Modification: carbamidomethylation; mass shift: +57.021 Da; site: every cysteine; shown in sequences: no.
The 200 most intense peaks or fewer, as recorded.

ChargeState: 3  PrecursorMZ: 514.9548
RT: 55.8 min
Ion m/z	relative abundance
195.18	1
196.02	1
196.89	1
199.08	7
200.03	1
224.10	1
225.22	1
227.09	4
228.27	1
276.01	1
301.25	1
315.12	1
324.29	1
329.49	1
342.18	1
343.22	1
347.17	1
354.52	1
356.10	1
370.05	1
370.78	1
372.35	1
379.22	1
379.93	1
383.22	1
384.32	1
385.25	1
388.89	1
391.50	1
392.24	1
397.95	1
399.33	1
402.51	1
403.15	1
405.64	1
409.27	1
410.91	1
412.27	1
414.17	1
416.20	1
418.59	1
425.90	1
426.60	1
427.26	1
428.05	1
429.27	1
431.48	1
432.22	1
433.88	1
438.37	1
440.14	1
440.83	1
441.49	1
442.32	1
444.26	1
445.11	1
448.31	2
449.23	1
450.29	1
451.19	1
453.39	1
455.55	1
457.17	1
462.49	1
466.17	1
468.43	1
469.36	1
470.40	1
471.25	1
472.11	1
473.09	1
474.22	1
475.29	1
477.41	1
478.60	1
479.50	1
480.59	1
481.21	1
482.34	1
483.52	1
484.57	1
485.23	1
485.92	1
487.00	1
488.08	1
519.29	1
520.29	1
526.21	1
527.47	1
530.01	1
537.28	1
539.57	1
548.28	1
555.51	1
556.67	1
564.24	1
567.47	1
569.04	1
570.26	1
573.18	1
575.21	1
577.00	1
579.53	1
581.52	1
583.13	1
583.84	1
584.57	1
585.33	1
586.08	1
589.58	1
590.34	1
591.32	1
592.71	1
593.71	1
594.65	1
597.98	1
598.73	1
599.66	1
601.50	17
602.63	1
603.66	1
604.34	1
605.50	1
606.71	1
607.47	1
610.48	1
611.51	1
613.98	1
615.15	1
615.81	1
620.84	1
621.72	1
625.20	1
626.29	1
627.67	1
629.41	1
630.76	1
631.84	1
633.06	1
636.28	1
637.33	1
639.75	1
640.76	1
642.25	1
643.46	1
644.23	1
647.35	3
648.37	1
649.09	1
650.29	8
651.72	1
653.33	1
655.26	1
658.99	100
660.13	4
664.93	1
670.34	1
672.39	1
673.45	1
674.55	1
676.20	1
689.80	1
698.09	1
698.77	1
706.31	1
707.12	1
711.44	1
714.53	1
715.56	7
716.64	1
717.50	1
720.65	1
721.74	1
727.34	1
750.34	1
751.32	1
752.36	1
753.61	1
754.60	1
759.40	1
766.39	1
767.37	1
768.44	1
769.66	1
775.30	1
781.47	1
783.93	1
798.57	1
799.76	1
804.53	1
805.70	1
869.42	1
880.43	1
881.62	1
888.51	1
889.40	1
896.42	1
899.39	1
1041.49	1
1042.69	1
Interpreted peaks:
| m/z | ion |
|---|---|
| 199.08 | a2 |
| 227.09 | b2 |
| 448.31 | y4 |
| 601.50 | y12(2+) |
| 647.35 | y7 |
| 648.37 | y7 isotope |
| 658.99 | y13(2+) |
| 715.56 | y14(2+) |
Match: LLDGQKLQGAATAKE, probability 99%
Modifications: none; Chemical formula: C66H115N19O23; Calculated mass: 1541.8413 Da; Precursor mass error: +0.8 ppm; Explained intensity: 60%; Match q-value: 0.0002; Protein's organism: Schizosaccharomyces pombe; Measured neutral mass: 1541.843 Da; Order taken from the database: G4-Q8, G9-A11, T12-E15

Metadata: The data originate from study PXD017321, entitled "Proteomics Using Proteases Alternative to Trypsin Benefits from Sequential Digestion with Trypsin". Taxonomy: Schizosaccharomyces pombe OY26. Conditions of this sample: strain: oy26; material: whole cell lysate; extract: in-gel digest with GluC. Proteins were digested with Glu-C. Spectra were recorded on LTQ Orbitrap Elite using CID fragmentation. MS2 resolution: low (0.5 m/z tolerance).